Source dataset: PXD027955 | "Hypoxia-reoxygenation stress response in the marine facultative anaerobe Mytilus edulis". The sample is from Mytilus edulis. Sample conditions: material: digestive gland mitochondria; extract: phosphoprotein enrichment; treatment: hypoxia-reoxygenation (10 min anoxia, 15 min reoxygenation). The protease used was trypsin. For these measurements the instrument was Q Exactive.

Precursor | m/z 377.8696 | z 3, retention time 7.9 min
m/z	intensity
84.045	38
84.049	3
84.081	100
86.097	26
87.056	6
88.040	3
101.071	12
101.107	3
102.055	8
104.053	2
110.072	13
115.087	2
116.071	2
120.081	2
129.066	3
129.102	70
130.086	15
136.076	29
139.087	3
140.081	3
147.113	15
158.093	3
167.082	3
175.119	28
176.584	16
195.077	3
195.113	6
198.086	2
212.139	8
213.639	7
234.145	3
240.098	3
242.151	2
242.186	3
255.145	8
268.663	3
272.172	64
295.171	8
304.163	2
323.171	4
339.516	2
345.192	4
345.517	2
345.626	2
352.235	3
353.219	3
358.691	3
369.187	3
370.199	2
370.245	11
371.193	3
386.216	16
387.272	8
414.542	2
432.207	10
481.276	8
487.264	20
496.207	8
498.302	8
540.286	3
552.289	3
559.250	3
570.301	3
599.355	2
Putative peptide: KLQQM[+15.9949]TNPR (confidence 0.99)
PTMs: oxidation on M5 | Molecular formula: C46H82N16O15S | Monoisotopic mass: 1130.5866 Da | Bonds covered: 7 of 8 | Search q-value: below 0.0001
Matched peaks: 84.08 Imm-K-NH3; 272.17 y(2); 84.05 Imm-Q-NH3; 175.12 y(1); 86.10 Imm-L/I; 487.26 y(4); 386.22 y(3); 101.07 Imm-Q; 370.25 b(3); 255.15 y(2)-NH3; 481.28 b(4)-NH3; 498.30 b(4); 87.06 Imm-N; 323.17 b(5)^2; 353.22 b(3)-NH3; 369.19 y(3)-NH3; 352.24 b(3)-H2O; 242.19 b(2); 101.11 a(1); 570.30 y(5)-CH4SO; 158.09 y(1)-NH3; 104.05 Imm-M